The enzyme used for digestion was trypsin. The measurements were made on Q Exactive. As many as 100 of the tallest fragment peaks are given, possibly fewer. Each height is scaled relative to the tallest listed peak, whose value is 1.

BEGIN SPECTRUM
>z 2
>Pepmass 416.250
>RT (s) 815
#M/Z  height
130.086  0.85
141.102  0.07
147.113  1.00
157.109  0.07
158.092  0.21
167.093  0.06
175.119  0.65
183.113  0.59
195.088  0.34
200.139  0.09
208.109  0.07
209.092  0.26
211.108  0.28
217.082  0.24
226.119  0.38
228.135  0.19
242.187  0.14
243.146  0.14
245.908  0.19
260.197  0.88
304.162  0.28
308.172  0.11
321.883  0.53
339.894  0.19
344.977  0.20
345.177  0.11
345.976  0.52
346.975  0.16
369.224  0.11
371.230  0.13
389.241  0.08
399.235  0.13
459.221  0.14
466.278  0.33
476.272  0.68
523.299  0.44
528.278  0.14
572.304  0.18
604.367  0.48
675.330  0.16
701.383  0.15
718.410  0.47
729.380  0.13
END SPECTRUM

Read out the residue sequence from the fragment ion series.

The precursor at m/z 416.250, charge 2+, has a neutral mass of 830.485 Da.

y series, read from the C-terminus, beginning at water plus a proton (19.018):
y1 147.113: +128.095 = K
y2 260.197: +113.084 = L/I
y3 389.241: +129.044 = E
y4 476.272: +87.031 = S
y5 604.367: +128.095 = K
y6 718.410: +114.043 = N
What remains between the final y ion and the whole peptide (MH+)? 113.08 = L/I

b-ion ladder, read starting at the N-terminus, from a single proton (1.007):
b2 228.135: +227.128 = possibly A + R, or L/I + N, or Q + V
b ion 572.304: +344.169 = an unassigned stretch
From the end of the b ladder to the whole peptide (MH+, less water): 241.18 = possibly K + L/I

The match is LNKSELK (calculated mass 830.486 Da). These steps cannot tell L from I.

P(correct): 0.99
Annotated peaks: 130.086 is y(1)-NH3; 147.113 is y(1); 200.139 is a(2); 211.108 is b(2)-NH3; 217.082 is int SE; 228.135 is b(2); 242.187 is y(2)-H2O; 243.146 is int NK; 260.197 is y(2); 345.177 is int KSE; 371.230 is y(3)-H2O; 389.241 is y(3); 459.221 is int NKSE; 476.272 is y(4); 572.304 is b(5); 604.367 is y(5); 701.383 is y(6)-NH3; 718.410 is y(6)